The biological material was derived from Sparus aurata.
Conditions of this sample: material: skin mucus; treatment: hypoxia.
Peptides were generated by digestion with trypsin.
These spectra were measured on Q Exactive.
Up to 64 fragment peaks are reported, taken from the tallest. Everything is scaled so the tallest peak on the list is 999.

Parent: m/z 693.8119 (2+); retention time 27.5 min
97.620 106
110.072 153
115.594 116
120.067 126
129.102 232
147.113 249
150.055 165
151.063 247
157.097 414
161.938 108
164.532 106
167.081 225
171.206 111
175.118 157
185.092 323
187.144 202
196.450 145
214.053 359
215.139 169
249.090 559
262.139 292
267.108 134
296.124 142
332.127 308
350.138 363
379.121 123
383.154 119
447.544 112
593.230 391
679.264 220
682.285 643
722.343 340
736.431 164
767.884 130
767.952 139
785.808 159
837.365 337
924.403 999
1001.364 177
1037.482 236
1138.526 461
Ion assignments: 175.118 = y1; 185.092 = b2-CH4SO; 249.090 = b2; 332.127 = b3-H2O; 350.138 = b3; 722.343 = y7; 837.365 = y8; 924.403 = y9; 1037.482 = y10; 1138.526 = y11
Shortlist:
1) TM(+15.99)TLSDSTNTGSR | very strong
Modified residues: oxidation on M2
Molecular formula: C52H91N17O25S
Precursor error: -0.0 ppm
Backbone bonds with an ion: 6 of 12
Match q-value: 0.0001
Protein: AHNAK nucleoprotein (AHNAK, A0A671VWS5)
Protein's organism: Sparus aurata
Neutral mass: 1385.609 Da
Order taken from the database: T1-M2, S7-S12